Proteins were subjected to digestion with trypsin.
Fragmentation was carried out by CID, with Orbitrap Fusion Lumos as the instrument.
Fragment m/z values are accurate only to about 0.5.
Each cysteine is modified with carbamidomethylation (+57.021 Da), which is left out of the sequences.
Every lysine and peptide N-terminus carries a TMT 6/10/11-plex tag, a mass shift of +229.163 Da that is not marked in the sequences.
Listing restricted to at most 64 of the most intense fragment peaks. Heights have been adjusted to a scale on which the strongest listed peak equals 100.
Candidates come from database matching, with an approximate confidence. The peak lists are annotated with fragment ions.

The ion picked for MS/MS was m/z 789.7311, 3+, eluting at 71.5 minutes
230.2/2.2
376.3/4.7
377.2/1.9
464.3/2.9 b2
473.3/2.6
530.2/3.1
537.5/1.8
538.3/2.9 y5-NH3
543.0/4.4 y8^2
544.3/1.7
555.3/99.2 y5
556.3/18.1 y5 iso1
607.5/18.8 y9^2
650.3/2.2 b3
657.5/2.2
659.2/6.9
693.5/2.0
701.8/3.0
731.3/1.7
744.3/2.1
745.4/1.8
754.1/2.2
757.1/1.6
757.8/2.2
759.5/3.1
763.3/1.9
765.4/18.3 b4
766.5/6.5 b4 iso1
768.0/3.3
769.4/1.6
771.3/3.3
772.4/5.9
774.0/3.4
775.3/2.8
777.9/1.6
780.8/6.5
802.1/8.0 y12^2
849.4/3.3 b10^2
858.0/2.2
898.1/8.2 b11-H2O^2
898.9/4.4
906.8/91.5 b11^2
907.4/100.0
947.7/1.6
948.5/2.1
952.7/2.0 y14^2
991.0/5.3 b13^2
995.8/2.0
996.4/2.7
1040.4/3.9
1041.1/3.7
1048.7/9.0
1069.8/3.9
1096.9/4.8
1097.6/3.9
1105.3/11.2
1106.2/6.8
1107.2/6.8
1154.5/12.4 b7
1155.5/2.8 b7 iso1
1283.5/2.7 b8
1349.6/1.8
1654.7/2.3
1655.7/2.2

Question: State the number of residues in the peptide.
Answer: Its length is 16 residues.

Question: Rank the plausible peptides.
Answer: {"FSWDNCDEGKDPAVIR": 0.99}

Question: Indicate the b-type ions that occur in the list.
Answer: b2, b3, b4, b7, b8, b10, b11 and b13.

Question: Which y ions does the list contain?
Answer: y5, y8, y9, y12 and y14.

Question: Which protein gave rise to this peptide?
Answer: Ganglioside GM2 activator (GM2A, P17900), residues 34 to 49.

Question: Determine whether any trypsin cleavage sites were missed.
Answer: 1 in total, after K10.